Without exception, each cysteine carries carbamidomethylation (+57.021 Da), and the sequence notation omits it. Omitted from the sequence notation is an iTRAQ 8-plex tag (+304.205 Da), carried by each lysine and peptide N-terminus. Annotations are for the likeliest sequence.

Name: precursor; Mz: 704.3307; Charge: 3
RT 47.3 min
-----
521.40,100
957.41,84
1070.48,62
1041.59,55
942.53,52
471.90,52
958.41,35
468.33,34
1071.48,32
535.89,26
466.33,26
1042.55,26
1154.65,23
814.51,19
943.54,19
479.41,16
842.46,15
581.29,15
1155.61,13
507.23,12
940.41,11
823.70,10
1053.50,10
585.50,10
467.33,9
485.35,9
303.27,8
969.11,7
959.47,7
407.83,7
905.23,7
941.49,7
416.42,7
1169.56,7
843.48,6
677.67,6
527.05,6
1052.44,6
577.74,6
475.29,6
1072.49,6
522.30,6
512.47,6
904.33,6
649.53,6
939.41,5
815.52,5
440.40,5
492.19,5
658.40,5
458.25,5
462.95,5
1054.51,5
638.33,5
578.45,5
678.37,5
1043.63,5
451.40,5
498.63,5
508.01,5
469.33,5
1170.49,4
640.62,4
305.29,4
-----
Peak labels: 303.27 is y2 +QR; 466.33 is y3 +Y; 581.29 is y4 +D; 842.46 is y6 +M[Oxidation]N; 957.41 is y7 +D; 479.41 is y7^2+; 1070.48 is y8 +I; 535.89 is y8^2+; 1169.56 is y9 +V; 585.50 is y9^2+; 649.53 is y10^2+ +Q; 468.33 is b1 +Y; 942.53 is b4 +W[Dioxidation]QQ; 471.90 is b4^2+; 1041.59 is b5 +V; 521.40 is b5^2+; 1154.65 is b6 +I; 823.70 is b10^2+; 969.11 is b12^2+ +YQ; 678.37 is y5-17; 939.41 is y7-18; 940.41 is y7-17; 1053.50 is y8-17; 440.40 is a1; 658.40 is a2; 814.51 is b3 or b10-18^2+; 467.33 is y3 13C; 469.33 is b1 13C; 843.48 is y6 13C; 941.49 is y7-17 13C; 943.54 is b4 13C; 958.41 is y7 13C; 1042.55 is b5 13C; 1054.51 is y8-17 13C; 1071.48 is y8 13C; 1155.61 is b6 13C; 1170.49 is y9 13C
Peptide call: YW[Dioxidation]QQVIDM[Oxidation]NDYQR
Confidence in the match: 85%
Lower-ranked matches: none of these (prob. 15%)
Modifications: dioxidation on W2 and oxidation on M8 | Elemental formula: C85[13C]7H135N24[15N]O30S | Precursor mass error: -1.4 ppm | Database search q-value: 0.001 | Protein: UDP-glucose 6-dehydrogenase (Ugdh, O70199) | Measured neutral mass: 2109.970 Da | Residues whose order the peaks leave open: W2-Q3, M8-N9

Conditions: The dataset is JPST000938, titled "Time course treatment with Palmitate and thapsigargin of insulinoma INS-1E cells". Sample from Rattus rattus. The sample: material: INS-1E insulinoma cells; strain: INS-1E. Proteins were digested with trypsin. Mass spectrometer LTQ Orbitrap Velos, fragmentation CID. Fragment tolerance: 0.5 m/z.